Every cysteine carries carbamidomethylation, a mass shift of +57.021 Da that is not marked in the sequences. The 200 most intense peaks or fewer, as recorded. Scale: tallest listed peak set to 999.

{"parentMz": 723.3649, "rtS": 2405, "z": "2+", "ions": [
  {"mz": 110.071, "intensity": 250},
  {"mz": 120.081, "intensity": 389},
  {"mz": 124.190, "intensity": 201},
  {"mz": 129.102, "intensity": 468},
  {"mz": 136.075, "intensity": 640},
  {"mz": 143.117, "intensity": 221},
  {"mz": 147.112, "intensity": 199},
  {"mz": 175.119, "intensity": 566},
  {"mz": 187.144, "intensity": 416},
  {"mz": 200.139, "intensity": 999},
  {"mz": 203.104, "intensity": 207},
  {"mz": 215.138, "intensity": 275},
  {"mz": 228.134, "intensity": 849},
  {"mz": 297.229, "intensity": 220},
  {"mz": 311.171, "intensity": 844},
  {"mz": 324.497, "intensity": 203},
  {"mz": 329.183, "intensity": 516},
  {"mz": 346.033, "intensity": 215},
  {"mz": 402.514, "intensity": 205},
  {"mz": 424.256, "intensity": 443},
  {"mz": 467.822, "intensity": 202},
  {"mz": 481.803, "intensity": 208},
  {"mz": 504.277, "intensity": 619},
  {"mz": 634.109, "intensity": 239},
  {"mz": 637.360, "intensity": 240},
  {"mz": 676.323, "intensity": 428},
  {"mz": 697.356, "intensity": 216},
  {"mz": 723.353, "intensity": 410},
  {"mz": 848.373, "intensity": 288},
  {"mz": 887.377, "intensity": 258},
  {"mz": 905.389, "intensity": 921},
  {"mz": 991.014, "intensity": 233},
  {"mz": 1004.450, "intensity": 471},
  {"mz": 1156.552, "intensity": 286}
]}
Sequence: NITLVGGN(+0.98)GDGQTAK
Estimated confidence: 98%
Modifications: deamidation on N8
Chemical formula: C59H100N18O24
Calculated mass: 1444.7158 Da
Matched intensity: 62%
Cleavages seen: 8 of 14
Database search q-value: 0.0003
Stretches of unproven order: N1-I2, G7-N8, G9-D10, G11-A14
Fragment assignments: 129.102 y1-18 | 147.112 y1 | 187.144 IT-28 internal | 200.139 a2 | 215.138 IT internal | 228.134 b2 | 311.171 b3-18 | 329.183 b3 | 424.256 b4-18 | 504.277 y5 | 637.360 b7-18 | 676.323 y7 | 848.373 y9 | 887.377 y10-18 | 905.389 y10 | 1004.450 y11

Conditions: Proteolytic enzyme: trypsin. Instrument: Q Exactive (fragmentation by HCD).